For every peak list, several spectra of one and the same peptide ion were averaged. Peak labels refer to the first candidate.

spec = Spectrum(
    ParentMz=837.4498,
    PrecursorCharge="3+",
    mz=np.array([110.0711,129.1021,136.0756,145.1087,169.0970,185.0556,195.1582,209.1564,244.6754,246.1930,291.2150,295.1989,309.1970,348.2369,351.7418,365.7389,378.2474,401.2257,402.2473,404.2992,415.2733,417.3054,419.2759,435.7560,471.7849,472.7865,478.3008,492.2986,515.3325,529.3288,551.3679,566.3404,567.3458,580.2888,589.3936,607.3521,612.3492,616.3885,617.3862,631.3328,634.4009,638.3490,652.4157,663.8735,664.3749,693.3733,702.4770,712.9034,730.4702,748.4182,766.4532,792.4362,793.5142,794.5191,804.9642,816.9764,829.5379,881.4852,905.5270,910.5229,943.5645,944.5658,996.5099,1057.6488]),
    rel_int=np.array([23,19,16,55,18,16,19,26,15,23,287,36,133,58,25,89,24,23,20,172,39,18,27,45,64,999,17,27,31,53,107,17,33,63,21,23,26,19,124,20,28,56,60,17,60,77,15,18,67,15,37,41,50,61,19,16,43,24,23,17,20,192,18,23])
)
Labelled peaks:
291.2150 y(1)
404.2992 y(2)
551.3679 y(3)
652.4157 y(4)
766.4532 y(5)
881.4852 y(6)
996.5099 y(7)
417.3054 b(1)
209.1564 b(1) 2+
244.6754 b(2) 2+
617.3862 b(3)
309.1970 b(3) 2+
730.4702 b(4)
365.7389 b(4) 2+
829.5379 b(5)
415.2733 b(5) 2+
944.5658 b(6)
472.7865 b(6) 2+
1057.6488 b(7)
529.3288 b(7) 2+
634.4009 y(4)-H2O
589.3936 a(3)
702.4770 a(4)
145.1087 cleaved tag
Candidate: [iTRAQ4plex]-K[iTRAQ4plex]AEIVDIINDDDDNTFIK[iTRAQ4plex]
Confidence in the match: 0.99
Molecular formula: C102[13C]9H180N25[15N]3O37; Monoisotopic mass: 2509.3277 Da; Matched intensity: 68%; Order taken from the database: I8-D11

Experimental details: Species: Plasmodium falciparum. These are HCD spectra.